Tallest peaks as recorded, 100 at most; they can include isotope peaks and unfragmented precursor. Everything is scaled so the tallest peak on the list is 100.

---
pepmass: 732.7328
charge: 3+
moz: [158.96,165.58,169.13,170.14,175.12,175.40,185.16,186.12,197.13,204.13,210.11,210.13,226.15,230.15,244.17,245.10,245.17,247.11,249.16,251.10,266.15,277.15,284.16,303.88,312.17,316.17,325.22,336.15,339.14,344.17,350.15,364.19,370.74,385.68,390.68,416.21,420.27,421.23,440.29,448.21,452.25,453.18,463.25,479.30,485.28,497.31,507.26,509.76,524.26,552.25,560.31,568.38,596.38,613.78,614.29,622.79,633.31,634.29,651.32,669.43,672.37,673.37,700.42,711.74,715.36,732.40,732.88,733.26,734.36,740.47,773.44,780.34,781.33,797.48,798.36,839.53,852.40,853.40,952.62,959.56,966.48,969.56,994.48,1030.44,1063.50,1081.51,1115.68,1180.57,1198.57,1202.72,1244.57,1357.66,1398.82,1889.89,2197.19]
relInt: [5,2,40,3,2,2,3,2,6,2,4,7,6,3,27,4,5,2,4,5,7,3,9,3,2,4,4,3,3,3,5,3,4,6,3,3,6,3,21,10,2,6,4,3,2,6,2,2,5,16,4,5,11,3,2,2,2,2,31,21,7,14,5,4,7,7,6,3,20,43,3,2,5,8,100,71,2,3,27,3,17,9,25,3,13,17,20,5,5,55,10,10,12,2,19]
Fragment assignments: 244.17 y2 +PK, 440.29 y4 +PV, 568.38 y5 +K, 669.43 y6 +T, 740.47 y7 +A, 370.74 y7++, 839.53 y8 +V, 420.27 y8++, 952.62 y9 +I, 1115.68 y10 +Y, 1202.72 y11 +S, 1398.82 y13 +PV, 773.44 y14++ +M(+15.99), 339.14 b4, 453.18 b5 +N, 552.25 b6 +V, 651.32 b7 +V, 798.36 b8 +M(+15.99), 448.21 b9++ +P, 994.48 b10 +V, 1081.51 b11 +S, 1244.57 b12 +Y, 622.79 b12++, 1357.66 b13 +I, 226.15 y2-H2O, 325.22 y3-H2O, 633.31 b7-H2O, 634.29 b7-NH3, 734.36 b8-CH4SO, 780.34 b8-H2O, 781.33 b8-NH3, 390.68 b8-H2O++, 1063.50 b11-H2O, 1180.57 b12-CH4SO, 613.78 b12-H2O++, 524.26 a6, 966.48 a10, 169.13 int PV-CO, 197.13 int PV, 230.15 int TK, 245.10 int M(+15.99)P, 247.11 int VM(+15.99), 249.16 int YI-CO, 251.10 int SY, 266.15 int PVS-H2O, 277.15 int YI, 284.16 int PVS, 344.17 int VM(+15.99)P, 364.19 int SYI, 463.25 int VSYI, 560.31 int PVSYI, 170.14 int PV-CO 13C, 245.17 y2 13C, 614.29 b12-H2O++ 13C
Putative peptide: GSGHNVVM(+15.99)PVSYIVATKPVPK [99%]
Mods: oxidation on M8 | Calculated monoisotopic mass: 2195.1773 Da | Precursor mass error: -0.3 ppm | Backbone bonds with an ion: 15 of 20 | Observed mass: 2195.177 Da | Stretches of unproven order: G1-H4, P18-V19, P20-K21

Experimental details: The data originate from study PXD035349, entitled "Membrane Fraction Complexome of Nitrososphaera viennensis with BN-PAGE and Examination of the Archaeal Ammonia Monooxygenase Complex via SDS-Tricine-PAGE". Sample organism: Nitrososphaera viennensis EN76. Experimental condition: strain: EN76; material: membrane fraction; medium: freshwater medium with ammonium chloride and pyruvate; setting: continuous bioreactor culture; extract: n-dodecyl-beta-D-maltoside solubilised membrane proteins, gel bands. The enzyme used for digestion was trypsin. The peptides were measured on Q Exactive HF. These are deconvoluted peaks, so an ion of higher charge, the precursor included, can appear at its 1+ m/z.